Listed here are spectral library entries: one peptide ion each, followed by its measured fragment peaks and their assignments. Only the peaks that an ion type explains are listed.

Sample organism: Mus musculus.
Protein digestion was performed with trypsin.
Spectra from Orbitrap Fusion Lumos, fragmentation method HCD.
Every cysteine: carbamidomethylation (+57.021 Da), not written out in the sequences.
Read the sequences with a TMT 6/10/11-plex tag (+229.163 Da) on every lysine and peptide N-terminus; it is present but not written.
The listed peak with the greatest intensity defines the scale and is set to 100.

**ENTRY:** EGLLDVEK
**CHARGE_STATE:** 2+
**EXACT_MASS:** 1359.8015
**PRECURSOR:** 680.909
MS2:
Ion at 230.1701, int. 95 = tag ion
Ion at 331.2182, int. 10 = a1
Ion at 359.2132, int. 9 = b1
Ion at 376.2759, int. 100 = y1
Ion at 416.2344, int. 9 = b2
Ion at 505.3181, int. 18 = y2
Ion at 529.3190, int. 9 = b3
Ion at 604.3865, int. 16 = y3
Ion at 719.4106, int. 8 = y4
Ion at 757.4292, int. 28 = b5
Ion at 856.5000, int. 7 = b6
Ion at 1002.6021, int. 9 = y7
END
Confidence in the match: 0.99